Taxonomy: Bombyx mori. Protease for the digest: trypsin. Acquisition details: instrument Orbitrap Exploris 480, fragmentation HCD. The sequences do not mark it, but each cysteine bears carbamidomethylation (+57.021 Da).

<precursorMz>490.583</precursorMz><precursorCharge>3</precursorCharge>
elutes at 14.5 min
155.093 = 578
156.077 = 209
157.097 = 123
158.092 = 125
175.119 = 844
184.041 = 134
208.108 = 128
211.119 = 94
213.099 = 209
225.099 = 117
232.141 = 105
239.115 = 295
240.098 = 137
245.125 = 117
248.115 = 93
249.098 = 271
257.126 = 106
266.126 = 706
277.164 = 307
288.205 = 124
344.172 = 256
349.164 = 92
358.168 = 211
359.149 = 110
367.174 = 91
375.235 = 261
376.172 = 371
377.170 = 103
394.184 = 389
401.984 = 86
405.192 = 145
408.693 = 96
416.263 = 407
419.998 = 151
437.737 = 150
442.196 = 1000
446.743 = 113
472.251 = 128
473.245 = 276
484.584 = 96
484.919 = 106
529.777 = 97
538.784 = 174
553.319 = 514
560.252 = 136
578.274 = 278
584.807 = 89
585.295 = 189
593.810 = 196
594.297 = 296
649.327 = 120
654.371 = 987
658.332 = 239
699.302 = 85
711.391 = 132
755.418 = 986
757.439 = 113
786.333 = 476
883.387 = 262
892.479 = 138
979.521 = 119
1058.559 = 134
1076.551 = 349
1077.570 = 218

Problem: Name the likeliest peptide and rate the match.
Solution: HQQPSHTTHQIR (99%)

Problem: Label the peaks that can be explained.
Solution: y5 = 654.371; y6 = 755.418; y1 = 175.119; b2 = 266.126; y4 = 553.319; y3 = 416.263; b3 = 394.184; b3-H2O = 376.172; y4 2+ = 277.164; y10-NH3 2+ = 594.297; internal HT = 239.115; b5 = 578.274; b2-NH3 = 249.098; y11-NH3 2+ = 658.332; b6 2+ = 358.168; y10-H2O 2+ = 593.810; y9 2+ = 538.784; y7-H2O 2+ = 437.737; y7 = 892.479; y9-H2O = 1058.559; y1-NH3 = 158.092; y2 = 288.205; internal SH = 225.099; y7 2+ = 446.743; internal QQ = 257.126; prec-H2O 3+ isotope = 484.919; y9-H2O 2+ = 529.777; b7 2+ = 408.693; prec-H2O 3+ = 484.584; internal HT-CO = 211.119; b2-H2O = 248.115; b6-H2O 2+ = 349.164; internal THQ = 367.174

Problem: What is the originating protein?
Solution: 97 kDa heat shock protein (101745384, A0A8R2C6R9), residues 775 to 786.

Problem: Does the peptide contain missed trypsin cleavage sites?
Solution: Zero missed sites.

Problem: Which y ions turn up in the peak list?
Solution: y1, y2, y3, y4, y5, y6, y7 and y9.

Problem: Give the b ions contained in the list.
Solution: b2, b3, b5, b6 and b7.